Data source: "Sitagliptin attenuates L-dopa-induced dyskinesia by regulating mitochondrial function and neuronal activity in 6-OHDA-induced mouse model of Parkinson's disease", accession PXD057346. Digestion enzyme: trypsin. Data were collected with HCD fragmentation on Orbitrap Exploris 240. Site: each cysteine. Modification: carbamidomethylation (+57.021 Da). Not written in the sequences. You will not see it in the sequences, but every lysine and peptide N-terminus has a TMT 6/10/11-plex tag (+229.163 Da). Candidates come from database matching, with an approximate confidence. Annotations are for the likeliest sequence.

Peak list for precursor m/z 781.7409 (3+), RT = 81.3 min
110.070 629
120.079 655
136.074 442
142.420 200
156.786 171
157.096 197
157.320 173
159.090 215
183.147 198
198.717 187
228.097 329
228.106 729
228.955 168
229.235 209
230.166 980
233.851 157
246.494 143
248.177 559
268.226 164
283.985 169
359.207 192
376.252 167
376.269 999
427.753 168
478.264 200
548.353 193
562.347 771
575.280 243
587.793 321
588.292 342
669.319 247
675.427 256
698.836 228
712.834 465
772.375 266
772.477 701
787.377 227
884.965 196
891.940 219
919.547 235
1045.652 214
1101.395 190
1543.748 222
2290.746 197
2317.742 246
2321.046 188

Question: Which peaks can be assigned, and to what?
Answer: 376.269 -> y1+ +K | 562.347 -> y2+ +W | 675.427 -> y3+ +L | 772.477 -> y4+ +P | 919.547 -> y5+ +F | 884.965 -> y13++ | 359.207 -> b1+ +E | 575.280 -> b3+ +TD | 587.793 -> b9++ | 669.319 -> b10++ +Y | 712.834 -> b11++ +S | 157.096 -> int. GV | 120.079 -> imm F | 136.074 -> imm Y | 159.090 -> imm W | 230.166 -> whole tag | 588.292 -> b9++ iso1

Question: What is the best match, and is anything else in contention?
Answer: ETDRGVSAEYSFPLWK - 0.99

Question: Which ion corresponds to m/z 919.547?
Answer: What appears at m/z 919.547 is y5+, namely the last 5 residues (FPLWK), charge 1+.

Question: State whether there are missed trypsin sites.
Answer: 1, C-terminal to R4.

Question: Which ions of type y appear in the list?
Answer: y1, y2, y3, y4, y5 and y13.

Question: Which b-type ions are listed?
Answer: b1, b3, b9, b10 and b11.